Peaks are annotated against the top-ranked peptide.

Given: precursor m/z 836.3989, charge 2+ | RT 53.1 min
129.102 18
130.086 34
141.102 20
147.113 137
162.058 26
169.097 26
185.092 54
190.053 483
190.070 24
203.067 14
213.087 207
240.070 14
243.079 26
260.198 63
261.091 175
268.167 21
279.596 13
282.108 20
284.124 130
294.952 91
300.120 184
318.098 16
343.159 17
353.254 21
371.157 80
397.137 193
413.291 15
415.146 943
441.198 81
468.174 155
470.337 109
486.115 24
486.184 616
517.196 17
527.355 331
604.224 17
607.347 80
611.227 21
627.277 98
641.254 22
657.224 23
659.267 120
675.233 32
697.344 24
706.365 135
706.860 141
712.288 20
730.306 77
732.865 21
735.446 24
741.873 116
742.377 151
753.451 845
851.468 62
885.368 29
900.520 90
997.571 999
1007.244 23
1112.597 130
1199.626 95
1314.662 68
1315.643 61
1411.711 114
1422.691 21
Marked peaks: 129.102: y1-H2O; 130.086: y1-NH3; 141.102: int AP-CO; 147.113: y1; 162.058: a1; 169.097: int AP; 185.092: int PD-CO; 190.053: b1; 203.067: int DS; 213.087: int PD; 243.079: b2-H2O; 260.198: y2; 261.091: b2; 268.167: int GPL; 282.108: int PDS-H2O; 284.124: int APD; 300.120: int PDS; 371.157: int APDS; 415.146: int PDSD; 470.337: y4; 527.355: y5; 607.347: int PEGPLL; 611.227: b6-CH4SO; 657.224: b6-H2O; 659.267: int PDSDPF; 675.233: b6; 706.365: y13^2; 706.860: y13^2 iso1; 732.865: y14-H2O^2; 735.446: y7-H2O; 741.873: y14^2; 742.377: y14^2 iso1; 753.451: y7; 900.520: y8; 997.571: y9; 1112.597: y10; 1199.626: y11; 1314.662: y12; 1411.711: y13
Match: [+42.0106]-M[+15.9949]APDSDPFPEGPLLK [0.99]
Formula: C75H114N16O25S
Theoretical neutral mass: 1670.7862 Da
Error: -1.8 ppm
Protein's organism: Homo sapiens
Order not shown by the fragments: P9-E10, P12-L13

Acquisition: The sample comes from Homo sapiens. Enzyme: trypsin. Frag. method: HCD.